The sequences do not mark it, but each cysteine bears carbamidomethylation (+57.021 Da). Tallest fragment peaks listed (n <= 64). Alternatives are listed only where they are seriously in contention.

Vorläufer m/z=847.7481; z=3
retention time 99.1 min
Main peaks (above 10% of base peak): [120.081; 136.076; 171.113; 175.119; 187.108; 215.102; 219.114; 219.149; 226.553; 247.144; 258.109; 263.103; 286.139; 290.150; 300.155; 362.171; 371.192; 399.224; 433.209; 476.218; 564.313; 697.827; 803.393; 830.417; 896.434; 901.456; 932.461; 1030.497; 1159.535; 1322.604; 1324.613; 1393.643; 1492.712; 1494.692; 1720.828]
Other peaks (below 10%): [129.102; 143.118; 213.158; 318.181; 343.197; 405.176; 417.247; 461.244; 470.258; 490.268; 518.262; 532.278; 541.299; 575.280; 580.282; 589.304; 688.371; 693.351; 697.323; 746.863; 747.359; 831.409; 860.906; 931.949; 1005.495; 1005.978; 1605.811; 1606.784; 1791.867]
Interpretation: VFDVAFAADLVAYEEAHEFLER
Confidence: firm, 99%
Other possibilities: none
Modifications: none
Cleavages seen: 19 of 21
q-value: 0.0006
Peak annotations:
mz,ion
120.081,Imm-F
136.076,Imm-Y
143.118,int VA-CO
171.113,int VA
175.119,y1
187.108,int DV-CO
213.158,int LV
215.102,int DV
219.114,int AF
219.149,a2
247.144,b2
258.109,int AAD
263.103,int FD
286.139,int DVA
290.150,int AFA
300.155,int ADL
318.181,int VAF
362.171,b3
371.192,int AADL
399.224,int ADLV
405.176,int FAAD
417.247,y3
433.209,int FDVA
461.244,b4
532.278,b5
564.313,y4
580.282,y9(2+)
693.351,y5
697.323,y11(2+)
697.827,y11(2+)+i
746.863,y12(2+)
747.359,y12(2+)+i
803.393,y13(2+)
830.417,y6
860.906,y14(2+)
896.434,y15(2+)
901.456,y7
931.949,y16(2+)
1005.495,y17(2+)
1030.497,y8
1159.535,y9
1322.604,y10
1393.643,y11
1492.712,y12
1605.811,y13
1720.828,y14
1791.867,y15

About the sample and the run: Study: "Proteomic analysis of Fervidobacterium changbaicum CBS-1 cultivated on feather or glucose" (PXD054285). Organism(s): Fervidobacterium changbaicum. Digest: trypsin. Source instrument: Orbitrap Exploris 480.